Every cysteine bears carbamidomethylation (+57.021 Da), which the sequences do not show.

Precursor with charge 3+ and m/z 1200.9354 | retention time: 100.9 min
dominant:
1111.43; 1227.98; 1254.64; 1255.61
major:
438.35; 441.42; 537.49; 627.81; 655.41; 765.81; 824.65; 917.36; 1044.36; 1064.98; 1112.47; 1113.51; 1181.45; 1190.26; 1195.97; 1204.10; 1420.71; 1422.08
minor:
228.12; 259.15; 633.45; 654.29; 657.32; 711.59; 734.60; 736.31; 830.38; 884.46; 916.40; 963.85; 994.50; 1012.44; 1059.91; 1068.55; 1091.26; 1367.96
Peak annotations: 916.40 is y8 | 1254.64 is y11 +PLQ | 627.81 is y11++ | 1012.44 is b9 | 1111.43 is b10 +V | 654.29 is b12++ +PV | 1420.71 is b13 +I | 824.65 is b15++ +QV | 655.41 is y6-H2O | 657.32 is b6-H2O | 994.50 is b9-H2O | 1091.26 is y19++ or y29+++ | 1112.47 is b10 isotope
Best match: SIEETDHAEVPVIQVQAEEEIPLQENGEVQLK, probability 90%
Matched intensity: 37% | Bond coverage: 7 of 31 | Taxon: Danio rerio | Precursor neutral mass: 3599.784 Da

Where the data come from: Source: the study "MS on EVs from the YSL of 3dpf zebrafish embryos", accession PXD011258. The sample originates from Danio rerio. The study characterises extracellular vesicles (exosomes) in zebrafish using CD63-pHluorin as a marker. EVs from cultured zebrafish fibroblasts were profiled first. Then EVs from dissociated 3 dpf embryos expressing CD63-pHluorin in the yolk syncytial layer were enriched by GFP-trap and compared with a background pull-down from non-expressing control embryos. Conditions of this sample: material: extracellular vesicles. Proteins were proteolysed with trypsin. Run on LTQ Orbitrap, fragmented with HCD. Fragment m/z values are accurate only to about 0.5.